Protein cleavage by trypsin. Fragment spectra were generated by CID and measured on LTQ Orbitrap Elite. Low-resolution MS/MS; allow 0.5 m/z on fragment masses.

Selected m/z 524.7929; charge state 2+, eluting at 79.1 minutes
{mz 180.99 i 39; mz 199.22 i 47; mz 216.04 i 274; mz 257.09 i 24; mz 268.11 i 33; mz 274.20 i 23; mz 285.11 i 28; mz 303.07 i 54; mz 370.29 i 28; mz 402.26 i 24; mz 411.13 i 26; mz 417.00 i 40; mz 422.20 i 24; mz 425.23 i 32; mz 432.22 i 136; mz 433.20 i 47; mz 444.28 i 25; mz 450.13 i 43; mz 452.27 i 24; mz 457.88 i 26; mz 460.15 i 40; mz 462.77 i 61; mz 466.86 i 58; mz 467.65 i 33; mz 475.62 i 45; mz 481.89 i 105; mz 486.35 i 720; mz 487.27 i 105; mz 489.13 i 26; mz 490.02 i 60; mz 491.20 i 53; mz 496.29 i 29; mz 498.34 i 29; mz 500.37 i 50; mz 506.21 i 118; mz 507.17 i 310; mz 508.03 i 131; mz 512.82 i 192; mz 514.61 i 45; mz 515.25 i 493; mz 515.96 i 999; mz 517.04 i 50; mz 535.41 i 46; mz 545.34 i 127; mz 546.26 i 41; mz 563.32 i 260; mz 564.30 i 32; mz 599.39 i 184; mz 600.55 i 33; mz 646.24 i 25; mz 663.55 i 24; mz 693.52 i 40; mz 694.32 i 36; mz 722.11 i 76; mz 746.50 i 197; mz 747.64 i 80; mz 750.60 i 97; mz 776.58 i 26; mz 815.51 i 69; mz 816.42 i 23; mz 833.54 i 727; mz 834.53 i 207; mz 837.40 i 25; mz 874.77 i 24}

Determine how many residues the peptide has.
9 residues in total.

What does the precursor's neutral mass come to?
Multiplying (m/z − 1.00728) by 2 gives a neutral mass of 1047.571 Da.

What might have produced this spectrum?
SQSFIPTLR
P(correct): 99%

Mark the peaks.
515.96 [precursor-H2O^2] | 833.54 [y7] | 486.35 [y4] | 216.04 [b2] | 563.32 [b5] | 834.53 [y7 isotope] | 746.50 [y6] | 599.39 [y5] | 432.22 [b4-H2O] | 545.34 [b5-H2O] | 487.27 [y4 isotope] | 747.64 [y6 isotope] | 815.51 [y7-H2O] | 303.07 [b3] | 450.13 [b4] | 600.55 [y5 isotope] | 564.30 [b5 isotope] | 285.11 [b3-H2O] | 422.20 [a4]

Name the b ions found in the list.
b2, b3, b4 and b5.

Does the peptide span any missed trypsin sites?
No site was missed.

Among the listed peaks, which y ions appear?
y4, y5, y6 and y7.